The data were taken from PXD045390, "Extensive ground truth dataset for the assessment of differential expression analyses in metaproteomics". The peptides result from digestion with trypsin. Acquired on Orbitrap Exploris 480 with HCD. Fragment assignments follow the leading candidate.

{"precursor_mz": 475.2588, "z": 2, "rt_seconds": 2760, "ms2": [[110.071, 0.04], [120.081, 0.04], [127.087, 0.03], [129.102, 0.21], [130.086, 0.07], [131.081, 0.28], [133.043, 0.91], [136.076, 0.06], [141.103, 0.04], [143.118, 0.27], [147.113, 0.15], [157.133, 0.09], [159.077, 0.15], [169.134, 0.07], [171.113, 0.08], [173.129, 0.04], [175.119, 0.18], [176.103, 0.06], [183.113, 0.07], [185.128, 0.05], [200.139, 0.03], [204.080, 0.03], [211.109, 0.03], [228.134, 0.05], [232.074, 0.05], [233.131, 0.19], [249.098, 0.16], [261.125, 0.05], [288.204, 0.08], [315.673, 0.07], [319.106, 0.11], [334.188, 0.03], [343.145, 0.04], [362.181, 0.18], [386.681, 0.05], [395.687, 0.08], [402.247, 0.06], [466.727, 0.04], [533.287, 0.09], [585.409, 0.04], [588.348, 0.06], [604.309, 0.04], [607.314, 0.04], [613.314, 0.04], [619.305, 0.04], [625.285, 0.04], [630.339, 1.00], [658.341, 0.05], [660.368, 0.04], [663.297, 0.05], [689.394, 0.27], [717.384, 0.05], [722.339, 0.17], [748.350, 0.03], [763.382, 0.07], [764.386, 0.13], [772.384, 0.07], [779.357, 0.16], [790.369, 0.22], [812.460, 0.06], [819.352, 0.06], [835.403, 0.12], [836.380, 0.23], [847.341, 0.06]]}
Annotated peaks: {"y1": 175.119, "y2": 288.204, "y5": 588.348, "y6": 689.394, "b2": 261.125, "a2": 233.131}
Ranking:
  M(+15.99)ITATQIR	90%
Elemental formula: C39H72N12O13S
Calculated monoisotopic mass: 948.5063 Da
Precursor mass error: -3.4 ppm
Intensity explained: 11%
Cleavages seen: 4 of 7
Residues the ladder does not order: M1-I2, A4-Q6